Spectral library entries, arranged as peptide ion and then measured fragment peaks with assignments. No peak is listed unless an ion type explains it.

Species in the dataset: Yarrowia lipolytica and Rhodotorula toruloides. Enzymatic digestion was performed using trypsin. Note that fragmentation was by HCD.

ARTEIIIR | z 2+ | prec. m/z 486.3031
productMz 158.091, RelativeIntensity 104, ann y1-NH3
productMz 175.118, RelativeIntensity 999, ann y1
productMz 211.118, RelativeIntensity 195, ann b2-NH3
productMz 228.143, RelativeIntensity 84, ann b2
productMz 271.177, RelativeIntensity 178, ann y2-NH3
productMz 401.289, RelativeIntensity 82, ann y3
productMz 442.270, RelativeIntensity 122, ann y7-NH3++
productMz 458.235, RelativeIntensity 157, ann b4
productMz 477.297, RelativeIntensity 187, ann parent-H2O++
productMz 514.371, RelativeIntensity 229, ann y4
productMz 571.321, RelativeIntensity 214, ann b5
productMz 643.412, RelativeIntensity 134, ann y5
productMz 684.407, RelativeIntensity 490, ann b6
productMz 744.461, RelativeIntensity 487, ann y6
productMz 769.490, RelativeIntensity 101, ann a7
productMz 797.488, RelativeIntensity 361, ann b7
Confidence: 99%

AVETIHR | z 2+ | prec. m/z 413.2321
productMz 110.070, RelativeIntensity 114, ann immonium H
productMz 112.086, RelativeIntensity 17, ann immonium R-NH3
productMz 143.117, RelativeIntensity 698, ann a2
productMz 158.091, RelativeIntensity 42, ann y1-NH3
productMz 171.112, RelativeIntensity 247, ann b2
productMz 175.118, RelativeIntensity 266, ann y1
productMz 201.123, RelativeIntensity 104, ann internal VE-CO
productMz 229.119, RelativeIntensity 43, ann internal VE
productMz 263.657, RelativeIntensity 27, ann y4++
productMz 295.150, RelativeIntensity 47, ann y2-NH3
productMz 300.155, RelativeIntensity 56, ann b3
productMz 312.177, RelativeIntensity 154, ann y2
productMz 319.173, RelativeIntensity 185, ann y5-H2O++
productMz 328.178, RelativeIntensity 89, ann y5++
productMz 368.707, RelativeIntensity 21, ann y6-H2O++
productMz 377.712, RelativeIntensity 80, ann y6++
productMz 425.262, RelativeIntensity 100, ann y3
productMz 509.288, RelativeIntensity 19, ann y4-NH3
productMz 526.309, RelativeIntensity 380, ann y4
productMz 637.342, RelativeIntensity 164, ann y5-H2O
productMz 638.327, RelativeIntensity 61, ann y5-NH3
productMz 655.352, RelativeIntensity 999, ann y5
productMz 754.416, RelativeIntensity 56, ann y6
Confidence: 99%

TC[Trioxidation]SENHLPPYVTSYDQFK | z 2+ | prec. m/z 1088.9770
productMz 110.071, RelativeIntensity 16, ann immonium H
productMz 129.101, RelativeIntensity 13, ann y1-H2O
productMz 147.112, RelativeIntensity 24, ann y1
productMz 251.149, RelativeIntensity 32, ann internal HL
productMz 252.108, RelativeIntensity 23, ann internal NH
productMz 294.180, RelativeIntensity 65, ann y2
productMz 365.192, RelativeIntensity 38, ann internal NHL
productMz 381.150, RelativeIntensity 19, ann internal ENH
productMz 404.228, RelativeIntensity 21, ann y3-H2O
productMz 405.212, RelativeIntensity 31, ann y3-NH3
productMz 422.239, RelativeIntensity 54, ann y3
productMz 457.243, RelativeIntensity 14, ann internal PPYV
productMz 468.183, RelativeIntensity 54, ann internal SENH
productMz 494.234, RelativeIntensity 31, ann internal ENHL
productMz 537.266, RelativeIntensity 73, ann y4
productMz 558.295, RelativeIntensity 15, ann internal PPYVT
productMz 672.827, RelativeIntensity 32, ann y11++
productMz 692.232, RelativeIntensity 20, ann a6
productMz 700.330, RelativeIntensity 38, ann y5
productMz 720.224, RelativeIntensity 113, ann b6
productMz 787.358, RelativeIntensity 105, ann y6
productMz 797.902, RelativeIntensity 41, ann y13++
productMz 805.314, RelativeIntensity 176, ann a7
productMz 815.299, RelativeIntensity 38, ann b7-H2O
productMz 816.280, RelativeIntensity 60, ann b7-NH3
productMz 833.309, RelativeIntensity 142, ann b7
productMz 854.916, RelativeIntensity 55, ann y14++
productMz 888.409, RelativeIntensity 188, ann y7
productMz 910.435, RelativeIntensity 23, ann y15-H2O++
productMz 919.439, RelativeIntensity 40, ann y15++
productMz 930.364, RelativeIntensity 17, ann b8
productMz 962.957, RelativeIntensity 248, ann y16++
productMz 987.477, RelativeIntensity 102, ann y8
productMz 1038.452, RelativeIntensity 40, ann y17++
productMz 1079.968, RelativeIntensity 24, ann parent-H2O++
productMz 1150.530, RelativeIntensity 27, ann y9
productMz 1162.476, RelativeIntensity 19, ann a10
productMz 1190.471, RelativeIntensity 27, ann b10
productMz 1247.592, RelativeIntensity 117, ann y10
productMz 1289.547, RelativeIntensity 51, ann b11
productMz 1326.640, RelativeIntensity 42, ann y11-H2O
productMz 1344.645, RelativeIntensity 999, ann y11
productMz 1457.726, RelativeIntensity 66, ann y12
Confidence: 90%

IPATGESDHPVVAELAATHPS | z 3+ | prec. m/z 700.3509
productMz 110.070, RelativeIntensity 340, ann immonium H
productMz 141.101, RelativeIntensity 123, ann internal PA-CO
productMz 169.096, RelativeIntensity 102, ann internal PA
productMz 183.148, RelativeIntensity 133, ann a2
productMz 197.127, RelativeIntensity 75, ann internal PV
productMz 203.101, RelativeIntensity 350, ann y2
productMz 211.143, RelativeIntensity 140, ann b2
productMz 340.160, RelativeIntensity 78, ann y3
productMz 454.707, RelativeIntensity 76, ann b9++
productMz 512.245, RelativeIntensity 112, ann y5
productMz 552.767, RelativeIntensity 148, ann b11++
productMz 583.283, RelativeIntensity 189, ann y6
productMz 596.323, RelativeIntensity 96, ann y12++
productMz 602.302, RelativeIntensity 110, ann b12++
productMz 662.655, RelativeIntensity 999, ann y20+++
productMz 664.857, RelativeIntensity 63, ann y13++
productMz 694.348, RelativeIntensity 174, ann parent-H2O+++
productMz 696.362, RelativeIntensity 111, ann y7
productMz 702.343, RelativeIntensity 236, ann b14++
productMz 758.888, RelativeIntensity 82, ann b15++
productMz 771.344, RelativeIntensity 79, ann b8
productMz 794.397, RelativeIntensity 124, ann b16++
productMz 825.410, RelativeIntensity 148, ann y8
productMz 830.404, RelativeIntensity 59, ann y16++
productMz 858.911, RelativeIntensity 188, ann y17++
productMz 878.433, RelativeIntensity 66, ann y9-H2O
productMz 896.448, RelativeIntensity 238, ann y9
productMz 908.405, RelativeIntensity 179, ann b9
productMz 909.433, RelativeIntensity 547, ann y18++
productMz 944.954, RelativeIntensity 627, ann y19++
productMz 993.479, RelativeIntensity 489, ann y20++
productMz 995.514, RelativeIntensity 256, ann y10
productMz 1191.626, RelativeIntensity 180, ann y12
Confidence: 99%